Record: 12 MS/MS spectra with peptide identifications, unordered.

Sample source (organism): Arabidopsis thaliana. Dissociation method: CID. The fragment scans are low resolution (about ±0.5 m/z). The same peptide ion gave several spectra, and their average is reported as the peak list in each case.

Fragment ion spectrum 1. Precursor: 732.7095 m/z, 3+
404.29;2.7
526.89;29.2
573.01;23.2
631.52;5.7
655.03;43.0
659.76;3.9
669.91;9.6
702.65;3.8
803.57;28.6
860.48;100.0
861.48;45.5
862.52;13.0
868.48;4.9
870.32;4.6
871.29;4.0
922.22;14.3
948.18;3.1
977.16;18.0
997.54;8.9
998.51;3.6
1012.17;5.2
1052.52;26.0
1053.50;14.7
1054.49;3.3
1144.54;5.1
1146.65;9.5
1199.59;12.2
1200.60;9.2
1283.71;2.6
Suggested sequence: (itraq4)-VC(cam)PSHVLDFHPGDAFVVR
Estimated confidence: 90%
From protein: Beta carbonic anhydrase 2, chloroplastic (BCA2, P42737)
Protein's organism: Arabidopsis thaliana
Marked peaks: 404.29 (b2) | 526.89 (b8^2+) | 573.01 (y10^2+) | 659.76 (b10-H2O^2+) | 803.57 (b13^2+) | 860.48 (y8) | 861.48 (y8 isotope) | 977.16 (y17^2+) | 997.54 (y9) | 998.51 (y9 isotope) | 1052.52 (b8) | 1053.50 (b8 isotope) | 1144.54 (y10) | 1199.59 (b9) | 1200.60 (b9 isotope)

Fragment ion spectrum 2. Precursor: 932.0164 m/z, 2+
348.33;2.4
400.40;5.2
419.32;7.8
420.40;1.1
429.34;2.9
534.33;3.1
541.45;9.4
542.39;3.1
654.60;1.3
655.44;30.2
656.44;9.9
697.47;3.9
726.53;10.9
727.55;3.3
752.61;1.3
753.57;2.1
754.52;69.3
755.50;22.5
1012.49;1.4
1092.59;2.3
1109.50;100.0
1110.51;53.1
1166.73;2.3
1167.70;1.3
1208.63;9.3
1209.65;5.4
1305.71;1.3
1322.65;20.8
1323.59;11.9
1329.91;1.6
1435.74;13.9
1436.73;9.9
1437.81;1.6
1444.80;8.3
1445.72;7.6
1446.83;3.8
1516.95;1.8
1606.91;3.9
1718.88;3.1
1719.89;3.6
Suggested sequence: (itraq4)-IGIINVPEWYDAGK(itraq4)
Estimated confidence: 99%
From protein: Chlorophyll a-b binding protein 4, chloroplastic (LHCA4, P27521)
Protein's organism: Arabidopsis thaliana
Marked peaks: 348.33 (y2) | 400.40 (a3) | 419.32 (y3) | 420.40 (y3 isotope) | 534.33 (y4) | 541.45 (b4) | 542.39 (b4 isotope) | 655.44 (b5) | 656.44 (b5 isotope) | 697.47 (y5) | 726.53 (a6) | 754.52 (b6) | 755.50 (b6 isotope) | 1012.49 (y7) | 1092.59 (y8-NH3) | 1109.50 (y8) | 1110.51 (y8 isotope) | 1166.73 (b9) | 1167.70 (b9 isotope) | 1208.63 (y9) | 1209.65 (y9 isotope) | 1322.65 (y10) | 1323.59 (y10 isotope) | 1435.74 (y11) | 1436.73 (y11 isotope) | 1444.80 (b11) | 1445.72 (b11 isotope)

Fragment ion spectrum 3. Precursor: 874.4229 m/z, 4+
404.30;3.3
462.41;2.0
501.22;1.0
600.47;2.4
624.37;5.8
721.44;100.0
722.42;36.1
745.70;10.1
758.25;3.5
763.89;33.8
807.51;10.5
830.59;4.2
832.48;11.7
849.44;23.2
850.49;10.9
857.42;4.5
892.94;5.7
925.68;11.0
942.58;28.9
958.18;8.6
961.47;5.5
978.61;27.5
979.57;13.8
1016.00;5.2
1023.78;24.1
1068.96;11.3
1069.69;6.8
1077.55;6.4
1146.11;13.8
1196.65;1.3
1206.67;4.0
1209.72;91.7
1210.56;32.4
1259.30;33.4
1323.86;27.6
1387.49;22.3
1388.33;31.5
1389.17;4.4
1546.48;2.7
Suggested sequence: (itraq4)-AEAGGDGEEEEK(itraq4)YETYEIEVEQPYGLK(itraq4)
Estimated confidence: 90%
From protein: Protein MET1, chloroplastic (MET1, Q94BS2)
Protein's organism: Arabidopsis thaliana
Marked peaks: 404.30 (y2) | 624.37 (y4) | 721.44 (y5) | 722.42 (y5 isotope) | 745.70 (b12^2+) | 832.48 (y6-NH3) | 849.44 (y6) | 850.49 (y6 isotope) | 857.42 (y13^2+) | 942.58 (b15^2+) | 961.47 (y7-NH3) | 978.61 (y7) | 979.57 (y7 isotope) | 1023.78 (b16^2+) | 1077.55 (y8) | 1206.67 (y9) | 1209.72 (b19^2+) | 1259.30 (b20^2+) | 1323.86 (b21^2+ or y19-H2O^2+) | 1387.49 (b22^2+) | 1546.48 (b25^2+)

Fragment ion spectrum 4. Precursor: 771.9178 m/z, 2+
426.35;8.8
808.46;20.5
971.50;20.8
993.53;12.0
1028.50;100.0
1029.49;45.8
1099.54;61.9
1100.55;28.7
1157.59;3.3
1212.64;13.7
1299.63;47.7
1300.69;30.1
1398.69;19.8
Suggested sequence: (itraq4)-VSLAGYEEYIVR
Estimated confidence: 99%
From protein: Ketol-acid reductoisomerase, chloroplastic (At3g58610, Q05758)
Protein's organism: Arabidopsis thaliana
Marked peaks: 426.35 (b3-H2O) | 808.46 (y6) | 971.50 (y7) | 993.53 (b8) | 1028.50 (y8) | 1029.49 (y8 isotope) | 1099.54 (y9) | 1100.55 (y9 isotope) | 1212.64 (y10) | 1299.63 (y11) | 1300.69 (y11 isotope)

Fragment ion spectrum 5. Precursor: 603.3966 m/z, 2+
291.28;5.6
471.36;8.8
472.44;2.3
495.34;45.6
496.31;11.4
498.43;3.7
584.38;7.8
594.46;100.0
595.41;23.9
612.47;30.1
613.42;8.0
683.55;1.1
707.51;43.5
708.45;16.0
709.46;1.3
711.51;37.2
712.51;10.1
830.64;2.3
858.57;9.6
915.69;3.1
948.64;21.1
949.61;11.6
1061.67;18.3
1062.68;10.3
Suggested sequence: (itraq4)-LQLIVFGK(itraq4)
Estimated confidence: 99%
Marked peaks: 291.28 (y1) | 471.36 (a3) | 495.34 (y3) | 496.31 (y3 isotope) | 584.38 (a4) | 612.47 (b4) | 613.42 (b4 isotope) | 683.55 (a5) | 707.51 (y5) | 708.45 (y5 isotope) | 711.51 (b5) | 712.51 (b5 isotope) | 830.64 (a6) | 858.57 (b6) | 915.69 (b7) | 948.64 (y7) | 949.61 (y7 isotope)

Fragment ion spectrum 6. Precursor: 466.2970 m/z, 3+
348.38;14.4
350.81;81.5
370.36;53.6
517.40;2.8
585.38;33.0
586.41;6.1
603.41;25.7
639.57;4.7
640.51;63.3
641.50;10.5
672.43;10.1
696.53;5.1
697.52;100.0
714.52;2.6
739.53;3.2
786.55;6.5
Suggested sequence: (itraq4)-GVLLIGPPGTGK(itraq4)
Estimated confidence: 90%
From protein: ATP-dependent zinc metalloprotease FTSH 2, chloroplastic (FTSH2, O80860)
Protein's organism: Arabidopsis thaliana
Marked peaks: 348.38 (y2) | 350.81 (y6^2+) | 603.41 (y5) | 640.51 (b5) | 641.50 (b5 isotope) | 697.52 (b6) | 739.53 (y7-H2O)

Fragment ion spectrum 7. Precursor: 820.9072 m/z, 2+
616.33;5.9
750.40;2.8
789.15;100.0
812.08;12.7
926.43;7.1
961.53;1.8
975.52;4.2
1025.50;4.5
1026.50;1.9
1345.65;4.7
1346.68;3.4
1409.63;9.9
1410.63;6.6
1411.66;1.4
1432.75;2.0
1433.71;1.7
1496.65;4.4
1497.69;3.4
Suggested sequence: (itraq4)-SPTGEVIFGGETM(ox)R
Estimated confidence: 90%
From protein: Photosystem II CP43 reaction center protein (psbC, P56778)
Protein's organism: Arabidopsis thaliana
Marked peaks: 616.33 (b5) | 812.08 (prec-H2O^2+) | 926.43 (y8) | 975.52 (b8) | 1025.50 (y9) | 1026.50 (y9 isotope) | 1409.63 (y13) | 1410.63 (y13 isotope)

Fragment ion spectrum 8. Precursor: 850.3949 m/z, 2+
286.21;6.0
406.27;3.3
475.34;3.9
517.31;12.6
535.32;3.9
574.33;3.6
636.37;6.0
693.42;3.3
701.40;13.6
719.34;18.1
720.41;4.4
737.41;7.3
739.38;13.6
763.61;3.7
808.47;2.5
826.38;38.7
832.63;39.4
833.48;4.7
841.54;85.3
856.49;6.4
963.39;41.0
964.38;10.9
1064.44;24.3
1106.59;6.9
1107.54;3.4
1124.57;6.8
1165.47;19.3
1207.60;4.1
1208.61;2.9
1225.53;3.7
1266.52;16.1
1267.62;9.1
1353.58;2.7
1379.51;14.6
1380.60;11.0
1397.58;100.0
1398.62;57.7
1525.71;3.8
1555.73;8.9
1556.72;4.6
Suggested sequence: (itraq4)-GTMTTTHSYTGDQR
Estimated confidence: 98%
Marked peaks: 406.27 (a3) | 475.34 (y4) | 517.31 (b4-H2O) | 535.32 (b4) | 574.33 (y10-H2O^2+) | 636.37 (b5) | 719.34 (b6-H2O) | 720.41 (b6-H2O isotope) | 737.41 (b6) | 739.38 (y6) | 808.47 (y7-H2O) | 826.38 (y7) | 841.54 (prec-H2O^2+) | 856.49 (b7-H2O) | 963.39 (y8) | 964.38 (y8 isotope) | 1064.44 (y9) | 1106.59 (b9-H2O) | 1107.54 (b9-H2O isotope) | 1124.57 (b9) | 1165.47 (y10) | 1207.60 (b10-H2O) | 1208.61 (b10-H2O isotope) | 1225.53 (b10) | 1266.52 (y11) | 1267.62 (y11 isotope) | 1379.51 (b12-H2O or y12-H2O) | 1397.58 (y12) | 1398.62 (y12 isotope) | 1525.71 (b13)

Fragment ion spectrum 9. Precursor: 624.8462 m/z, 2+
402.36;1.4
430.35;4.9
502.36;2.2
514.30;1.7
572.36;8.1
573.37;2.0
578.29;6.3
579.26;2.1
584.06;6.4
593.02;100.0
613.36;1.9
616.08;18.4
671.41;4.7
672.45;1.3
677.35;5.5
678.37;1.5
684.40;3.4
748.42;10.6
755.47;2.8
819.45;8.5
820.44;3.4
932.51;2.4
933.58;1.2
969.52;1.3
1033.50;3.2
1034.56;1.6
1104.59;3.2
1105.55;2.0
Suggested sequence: (itraq4)-ATLAAVQQM(ox)R
Estimated confidence: 99%
From protein: Small ribosomal subunit protein uS5c (rps5, P93014)
Protein's organism: Arabidopsis thaliana
Marked peaks: 430.35 (b3) | 572.36 (b5) | 573.37 (b5 isotope) | 578.29 (y4) | 579.26 (y4 isotope) | 616.08 (prec-H2O^2+) | 671.41 (b6) | 672.45 (b6 isotope) | 677.35 (y5) | 678.37 (y5 isotope) | 748.42 (y6) | 819.45 (y7) | 820.44 (y7 isotope) | 932.51 (y8) | 933.58 (y8 isotope) | 1033.50 (y9) | 1034.56 (y9 isotope)

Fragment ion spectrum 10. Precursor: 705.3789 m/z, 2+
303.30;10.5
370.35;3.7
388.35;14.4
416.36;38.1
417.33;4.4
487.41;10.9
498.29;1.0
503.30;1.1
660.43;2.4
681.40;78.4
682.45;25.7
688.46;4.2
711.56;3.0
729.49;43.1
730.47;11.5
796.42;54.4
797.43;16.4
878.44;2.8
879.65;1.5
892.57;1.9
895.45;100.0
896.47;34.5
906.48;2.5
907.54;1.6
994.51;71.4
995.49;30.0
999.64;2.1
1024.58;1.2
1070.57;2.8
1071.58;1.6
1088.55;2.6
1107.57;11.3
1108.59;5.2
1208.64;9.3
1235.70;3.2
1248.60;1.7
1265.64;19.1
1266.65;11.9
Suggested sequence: (itraq4)-GTIVVDNSSAFR
Estimated confidence: 99%
Marked peaks: 303.30 (b2) | 388.35 (a3) | 416.36 (b3) | 417.33 (b3 isotope) | 487.41 (a4) | 681.40 (y6) | 682.45 (y6 isotope) | 711.56 (b6-H2O) | 729.49 (b6) | 730.47 (b6 isotope) | 796.42 (y7) | 797.43 (y7 isotope) | 878.44 (y8-NH3) | 895.45 (y8) | 896.47 (y8 isotope) | 994.51 (y9) | 995.49 (y9 isotope) | 999.64 (b9-H2O) | 1070.57 (b10-H2O) | 1088.55 (b10) | 1107.57 (y10) | 1108.59 (y10 isotope) | 1208.64 (y11) | 1235.70 (b11)

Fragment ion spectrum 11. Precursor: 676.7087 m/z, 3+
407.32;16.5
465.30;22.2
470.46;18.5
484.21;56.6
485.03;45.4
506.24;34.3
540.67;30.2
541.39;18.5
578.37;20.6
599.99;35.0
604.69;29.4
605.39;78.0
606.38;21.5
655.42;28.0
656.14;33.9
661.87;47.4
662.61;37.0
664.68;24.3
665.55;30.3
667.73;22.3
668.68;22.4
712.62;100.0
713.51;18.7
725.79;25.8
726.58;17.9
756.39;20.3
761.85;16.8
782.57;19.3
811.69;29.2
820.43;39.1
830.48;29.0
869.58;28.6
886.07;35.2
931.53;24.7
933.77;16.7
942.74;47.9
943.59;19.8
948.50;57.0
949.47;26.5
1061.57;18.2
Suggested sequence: (itraq4)-FDVVPQHIQNQLSSK(itraq4)
Estimated confidence: 99%
From protein: Elongation factor G, chloroplastic (CPEFG, Q9SI75)
Protein's organism: Arabidopsis thaliana
Marked peaks: 407.32 (b2) | 465.30 (y3) | 484.21 (b7^2+) | 506.24 (b3) | 540.67 (b8^2+) | 578.37 (y4) | 599.99 (y9^2+) | 604.69 (b9^2+) | 661.87 (b10^2+) | 712.62 (y11^2+) | 725.79 (b11^2+) | 761.85 (y12^2+) | 782.57 (b12^2+) | 811.69 (y13^2+) | 820.43 (y6) | 830.48 (b6) | 869.58 (b14^2+) | 948.50 (y7) | 949.47 (y7 isotope) | 1061.57 (y8)

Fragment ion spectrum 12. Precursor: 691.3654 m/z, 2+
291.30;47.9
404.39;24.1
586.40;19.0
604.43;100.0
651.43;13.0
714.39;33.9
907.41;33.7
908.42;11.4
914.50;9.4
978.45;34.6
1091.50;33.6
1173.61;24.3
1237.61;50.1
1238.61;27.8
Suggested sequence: (itraq4)-GNM(ox)TVDEALK(itraq4)
Estimated confidence: 90%
From protein: Lipoxygenase 2, chloroplastic (LOX2, P38418)
Protein's organism: Arabidopsis thaliana
Marked peaks: 291.30 (y1) | 404.39 (y2) | 586.40 (y4-H2O) | 604.43 (y4) | 907.41 (b7) | 908.42 (b7 isotope) | 978.45 (b8) | 1091.50 (b9)